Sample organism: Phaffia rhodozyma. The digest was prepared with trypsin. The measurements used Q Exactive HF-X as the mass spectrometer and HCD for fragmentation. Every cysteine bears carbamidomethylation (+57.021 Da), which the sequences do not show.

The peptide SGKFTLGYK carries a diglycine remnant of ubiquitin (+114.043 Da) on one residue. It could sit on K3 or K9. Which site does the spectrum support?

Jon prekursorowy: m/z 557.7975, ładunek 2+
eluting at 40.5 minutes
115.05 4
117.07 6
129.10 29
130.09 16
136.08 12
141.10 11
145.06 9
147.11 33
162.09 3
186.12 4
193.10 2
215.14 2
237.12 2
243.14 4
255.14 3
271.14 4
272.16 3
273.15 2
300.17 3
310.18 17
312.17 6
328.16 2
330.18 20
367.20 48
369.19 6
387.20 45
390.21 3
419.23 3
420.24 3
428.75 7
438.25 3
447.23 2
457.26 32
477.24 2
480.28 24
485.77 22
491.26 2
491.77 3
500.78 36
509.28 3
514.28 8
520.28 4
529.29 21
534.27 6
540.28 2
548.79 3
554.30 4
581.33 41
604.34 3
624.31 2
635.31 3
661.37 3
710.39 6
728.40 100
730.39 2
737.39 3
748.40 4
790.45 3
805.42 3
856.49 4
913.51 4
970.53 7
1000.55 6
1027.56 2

The assignment to K3 agrees with y3 at 367.20, b3 at 387.20 and y6 at 728.40, while the assignment to K9 does not. The modified residue is K3: SGK(gg)FTLGYK.

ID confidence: 0.99
Matched peaks: 728.40 [y6], 367.20 [y3], 387.20 [b3], 581.33 [y5], 147.11 [y1], 129.10 [y1-H2O], 480.28 [y4], 485.77 [y7++], 310.18 [y2], 130.09 [y1-NH3], 136.08 [immonium Y], 145.06 [b2], 514.28 [y8++], 970.53 [y7], 710.39 [y6-H2O], 369.19 [b3-H2O], 117.07 [a2], 534.27 [b4], 748.40 [b6], 390.21 [int. K(gg)F], 548.79 [p-H2O++], 635.31 [b5], 419.23 [int. FTLG], 300.17 [int. GK(gg)], 805.42 [b7], 604.34 [int. K(gg)FTL], 272.16 [int. TLG], 730.39 [b6-H2O], 447.23 [int. GK(gg)F], 215.14 [int. TL], 491.26 [int. K(gg)FT], 1027.56 [y8]